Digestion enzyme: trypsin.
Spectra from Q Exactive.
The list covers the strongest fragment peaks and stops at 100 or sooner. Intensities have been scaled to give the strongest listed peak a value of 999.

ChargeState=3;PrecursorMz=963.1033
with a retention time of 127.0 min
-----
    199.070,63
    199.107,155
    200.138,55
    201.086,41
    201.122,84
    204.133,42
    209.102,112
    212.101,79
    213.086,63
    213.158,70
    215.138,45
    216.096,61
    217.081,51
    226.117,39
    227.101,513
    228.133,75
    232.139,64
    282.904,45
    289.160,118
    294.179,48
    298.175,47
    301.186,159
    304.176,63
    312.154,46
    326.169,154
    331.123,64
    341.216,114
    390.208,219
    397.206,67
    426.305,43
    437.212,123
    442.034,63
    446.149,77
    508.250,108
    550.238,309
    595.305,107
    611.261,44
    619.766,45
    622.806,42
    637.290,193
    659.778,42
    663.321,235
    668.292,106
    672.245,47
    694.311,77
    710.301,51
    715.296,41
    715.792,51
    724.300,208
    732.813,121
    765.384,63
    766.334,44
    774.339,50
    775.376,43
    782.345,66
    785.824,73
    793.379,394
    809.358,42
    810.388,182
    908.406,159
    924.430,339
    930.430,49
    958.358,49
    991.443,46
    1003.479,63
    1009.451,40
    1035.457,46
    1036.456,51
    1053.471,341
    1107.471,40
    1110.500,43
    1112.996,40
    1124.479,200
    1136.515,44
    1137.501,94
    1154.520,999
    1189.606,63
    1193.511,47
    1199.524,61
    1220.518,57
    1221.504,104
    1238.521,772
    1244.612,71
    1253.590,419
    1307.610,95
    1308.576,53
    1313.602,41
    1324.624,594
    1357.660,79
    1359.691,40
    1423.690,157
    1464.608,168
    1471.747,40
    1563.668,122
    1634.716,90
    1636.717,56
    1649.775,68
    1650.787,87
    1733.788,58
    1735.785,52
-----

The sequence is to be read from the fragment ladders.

Neutral mass 2886.288 Da (precursor m/z 963.1033, 3+).

With water plus a proton (19.018) as the starting point, the y ladder from the C-terminus reads:
y2 232.139: +213.121 = a mass that would fit G + R, or N + V
y3 289.160: +57.021 = G
y4 390.208: +101.048 = T
y5 550.238: +160.030 = C(+57.02)
y6 663.321: +113.083 = L/I
y7 810.388: +147.067 = F
y8 924.430: +114.042 = N
y9 1053.471: +129.041 = E
y10 1154.520: +101.049 = T
y11 1253.590: +99.070 = V
y12 1324.624: +71.034 = A
y13 1423.690: +99.066 = V
y15 1649.775: +226.085 = a mass that would fit E + P
Delta mass, final y ion to intact peptide (MH+): 1237.52 = a gap (residues unknown)

The b series goes from the N-terminus, and its starting value is a proton (1.007):
b2 209.102: +208.095 = a mass that would fit A + H
b4 437.212: +228.110 = a mass that would fit D + L/I, or E + V, or M + P
b5 508.250: +71.038 = A
b6 637.290: +129.040 = E
b7 694.311: +57.021 = G
b8 793.379: +99.068 = V
b9 908.406: +115.027 = D
b10 1009.451: +101.045 = T
b11 1124.479: +115.028 = D
b12 1238.521: +114.042 = N
b14 1464.608: +226.087 = a mass that would fit E + P
b16 1634.716: +170.108 = a mass that would fit A + V, or G + L/I
b17 1733.788: +99.072 = V

From these steps alone: [208.095 Da][228.110 Da]AEGVDTDN[226.087 Da]VAVTENFLC(cam)TG[213.121 Da]. Each L may be isoleucine.

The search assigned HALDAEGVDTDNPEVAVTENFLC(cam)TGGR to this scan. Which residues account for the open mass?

Gap 208.095 -> HA (208.096)
Gap 228.110 -> LD (228.111)
Gap 226.087 -> PE (226.095)
Gap 213.121 -> GR (213.123)
The peptide's calculated mass is 2886.309 Da.

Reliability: good
Assigned peaks: {"y10": 1154.52, "b12": 1238.52, "y12": 1324.62, "internal PE": 227.10, "y11": 1253.59, "b8": 793.38, "y9": 1053.47, "y8": 924.43, "y5": 550.24, "y6": 663.32, "y4": 390.21, "b14-NH3^2": 724.30, "b11": 1124.48, "b6": 637.29, "y7": 810.39, "b14": 1464.61, "b9": 908.41, "y13": 1423.69, "internal PE-CO": 199.11, "internal PEV": 326.17, "b4": 437.21, "b14^2": 732.81, "y3": 289.16, "b2": 209.10, "b5": 508.25, "b13^2": 668.29, "b12-NH3": 1221.50, "y10-NH3": 1137.50, "b16": 1634.72, "y15 M+1": 1650.79, "internal VT": 201.12, "internal NP": 212.10, "b7": 694.31, "internal DTDN": 446.15, "y15": 1649.78, "internal PEVA": 397.21, "b15^2": 782.35, "y2": 232.14, "internal TDN": 331.12, "internal DT-H2O": 199.07, "b3-H2O": 304.18, "a8": 765.38, "internal TGG": 216.10, "b17": 1733.79, "b12-H2O": 1220.52, "y9-H2O M+1": 1036.46, "internal DT": 217.08, "y9-H2O": 1035.46, "b10-H2O": 991.44, "b12^2": 619.77, "y10-H2O": 1136.52, "b8-H2O": 775.38, "b13-NH3^2": 659.78, "internal AE": 201.09, "b21^2": 1113.00, "b10": 1009.45}